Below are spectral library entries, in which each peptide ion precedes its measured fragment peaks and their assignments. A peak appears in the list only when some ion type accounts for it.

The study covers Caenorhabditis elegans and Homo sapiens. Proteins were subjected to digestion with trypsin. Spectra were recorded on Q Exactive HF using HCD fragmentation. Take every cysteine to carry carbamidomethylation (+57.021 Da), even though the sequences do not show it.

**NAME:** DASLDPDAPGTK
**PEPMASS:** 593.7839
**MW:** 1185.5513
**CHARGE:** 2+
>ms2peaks
> 84.081[0.34] Imm-K-NH3
> 86.097[1.00] Imm-L/I
> 129.103[0.52] y1-H2O
> 130.086[0.30] y1-NH3
> 141.103[0.13] int. AP-CO
> 147.113[0.56] y1
> 159.077[0.45] a2
> 169.097[0.18] int. AP
> 173.129[0.39] int. SL-CO
> 187.072[0.42] b2
> 201.123[0.27] int. SL
> 256.093[0.33] b3-H2O
> 274.103[0.31] b3
> 316.149[0.16] int. SLD
> 334.177[0.12] y7-H2O 2+
> 343.179[0.13] y7 2+
> 402.235[0.53] y4
> 473.280[0.22] y5
> 685.354[0.59] y7
> 800.375[0.22] y8
Conf.: very high

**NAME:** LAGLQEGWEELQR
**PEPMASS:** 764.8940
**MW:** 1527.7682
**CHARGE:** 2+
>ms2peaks
> 143.118[0.26] int. GL-CO
> 157.134[0.30] a2
> 171.113[0.18] int. GL
> 175.119[0.43] y1
> 185.129[0.36] b2
> 242.150[1.00] b3
> 258.109[0.11] int. QE
> 299.172[0.15] int. GLQ
> 303.177[0.12] y2
> 327.239[0.29] a4
> 355.234[0.09] b4
> 416.262[0.18] y3
> 545.306[0.22] y4
> 578.774[0.14] y9-H2O 2+
> 674.347[0.28] y5
> 860.429[0.22] y6
> 917.450[0.77] y7
> 1028.486[0.12] y8-H2O
> 1046.493[0.60] y8
> 1156.539[0.10] y9-H2O
> 1157.527[0.25] y9-NH3
> 1174.548[0.49] y9
> 1344.659[0.23] y11
Conf.: very high

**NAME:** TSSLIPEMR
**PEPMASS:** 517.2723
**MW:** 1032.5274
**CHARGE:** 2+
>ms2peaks
> 74.061[0.11] a1
> 84.045[0.11] Imm-E-H2O
> 86.097[1.00] Imm-L/I
> 102.056[0.13] Imm-E
> 161.092[0.19] a2
> 171.076[0.07] b2-H2O
> 173.128[0.18] int. SL-CO
> 175.119[0.18] y1
> 189.087[0.15] b2
> 201.124[0.17] int. SL
> 258.109[0.26] b3-H2O
> 276.118[0.08] b3
> 306.159[0.21] y2
> 371.194[0.08] b4-H2O
> 515.229[0.09] y4-NH3
> 532.256[0.64] y4
> 645.342[0.12] y5
> 758.428[0.08] y6
> 845.458[0.18] y7
Conf.: very high

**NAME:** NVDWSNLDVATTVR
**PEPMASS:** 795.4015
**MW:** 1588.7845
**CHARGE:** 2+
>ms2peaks
> 159.092[0.34] Imm-W
> 173.128[0.12] int. TV-CO
> 175.119[0.47] y1
> 183.112[0.11] int. TV-H2O
> 186.124[1.00] a2
> 201.123[0.21] int. TV
> 214.119[0.61] b2
> 229.119[0.12] int. LD
> 274.118[0.14] int. WS
> 329.145[0.40] b3
> 547.321[0.24] y5
> 646.388[0.37] y6
> 761.418[0.35] y7
> 874.506[0.18] y8
> 988.545[0.29] y9
> 1075.575[0.71] y10
> 1261.660[0.29] y11
> 1376.681[0.56] y12
Conf.: very high